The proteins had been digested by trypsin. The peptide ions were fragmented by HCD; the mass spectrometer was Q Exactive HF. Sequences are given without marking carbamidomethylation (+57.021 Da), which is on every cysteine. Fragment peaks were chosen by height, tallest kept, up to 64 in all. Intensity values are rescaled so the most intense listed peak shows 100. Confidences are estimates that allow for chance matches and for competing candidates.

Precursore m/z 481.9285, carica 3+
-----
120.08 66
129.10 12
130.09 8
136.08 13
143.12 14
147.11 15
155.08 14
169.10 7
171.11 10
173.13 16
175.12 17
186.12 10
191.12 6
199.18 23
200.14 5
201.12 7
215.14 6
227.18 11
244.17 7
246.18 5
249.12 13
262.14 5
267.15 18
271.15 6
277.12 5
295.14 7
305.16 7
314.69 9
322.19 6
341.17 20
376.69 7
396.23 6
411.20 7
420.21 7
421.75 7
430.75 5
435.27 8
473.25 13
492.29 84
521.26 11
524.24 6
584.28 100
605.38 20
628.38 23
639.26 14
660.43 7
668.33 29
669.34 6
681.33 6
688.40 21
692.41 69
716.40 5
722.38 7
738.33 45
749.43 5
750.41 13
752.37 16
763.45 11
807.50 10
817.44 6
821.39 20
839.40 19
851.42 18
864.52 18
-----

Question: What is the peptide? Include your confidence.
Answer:
  NRPTDPASLGIFR (0.99)

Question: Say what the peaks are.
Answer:
175.12,y1
322.19,y2
435.27,y3
492.29,y4
605.38,y5
692.41,y6
763.45,y7
430.75,y8++
271.15,b2
584.28,b5
681.33,b6
341.17,b6++
752.37,b7
376.69,b7++
839.40,b8
420.21,b8++
305.16,y2-NH3
421.75,y8-H2O++
821.39,b8-H2O
411.20,b8-H2O++
143.12,internal LG-CO
169.10,internal PA
171.11,internal LG
173.13,internal SL-CO
201.12,internal SL
120.08,Imm-F